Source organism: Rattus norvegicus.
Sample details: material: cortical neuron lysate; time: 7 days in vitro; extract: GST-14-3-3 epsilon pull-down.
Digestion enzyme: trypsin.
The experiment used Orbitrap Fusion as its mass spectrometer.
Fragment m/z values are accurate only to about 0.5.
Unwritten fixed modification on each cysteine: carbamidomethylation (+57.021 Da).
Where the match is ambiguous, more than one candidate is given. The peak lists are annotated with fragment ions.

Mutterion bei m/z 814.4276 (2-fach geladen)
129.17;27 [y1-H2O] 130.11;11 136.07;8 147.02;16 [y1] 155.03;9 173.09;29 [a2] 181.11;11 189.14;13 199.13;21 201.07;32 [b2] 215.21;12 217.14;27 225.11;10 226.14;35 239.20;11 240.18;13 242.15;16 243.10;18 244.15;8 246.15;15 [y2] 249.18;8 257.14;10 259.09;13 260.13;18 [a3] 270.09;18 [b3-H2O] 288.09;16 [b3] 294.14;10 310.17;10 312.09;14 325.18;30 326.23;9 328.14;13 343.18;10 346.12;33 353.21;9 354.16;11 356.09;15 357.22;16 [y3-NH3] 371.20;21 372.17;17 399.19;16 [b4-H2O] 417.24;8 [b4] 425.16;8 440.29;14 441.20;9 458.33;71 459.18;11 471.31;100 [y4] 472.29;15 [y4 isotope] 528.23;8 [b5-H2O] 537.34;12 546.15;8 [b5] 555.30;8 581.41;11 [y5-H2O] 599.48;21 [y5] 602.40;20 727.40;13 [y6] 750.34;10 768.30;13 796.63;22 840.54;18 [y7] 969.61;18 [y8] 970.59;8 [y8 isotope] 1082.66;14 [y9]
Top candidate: AESEELEIQKPQVK
Estimated probability: 99%
Modifications: none | Molecular formula: C70H118N18O26 | Precursor error: -3.6 ppm | Backbone bonds with an ion: 11 of 13 | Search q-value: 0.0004 | Neutral mass: 1626.841 Da | Residues whose order the peaks leave open: A1-E2, P11-Q12